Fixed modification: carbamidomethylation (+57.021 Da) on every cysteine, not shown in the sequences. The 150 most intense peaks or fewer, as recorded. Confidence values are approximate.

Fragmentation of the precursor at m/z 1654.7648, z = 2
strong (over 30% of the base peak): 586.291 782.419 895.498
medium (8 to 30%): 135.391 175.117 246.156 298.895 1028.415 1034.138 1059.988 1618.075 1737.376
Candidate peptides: {"CDNLGQWTAPAPVCQALQCQDLPVPNEAR": "60%"}
Precursor neutral mass: 3307.515 Da
Assigned peaks:
175.117	y1 +R
246.156	y2 +A
586.291	y5 +PNE
782.419	y7 +PV
895.498	y8 +L
1028.415	b9-H2O

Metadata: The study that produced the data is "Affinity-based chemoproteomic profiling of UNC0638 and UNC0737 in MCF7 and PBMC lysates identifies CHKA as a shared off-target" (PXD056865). Species sampled: Homo sapiens. Sample details: strain: peripheral blood mononuclear cells; material: whole cell lysate; extract: affinity pull-down on immobilised UNC0965 (biotinylated UNC0638). Protease for the digest: trypsin. These spectra were measured on Q Exactive. Peaks come from MaxQuant's processed lists, in which most multiply charged fragments are given as 1+.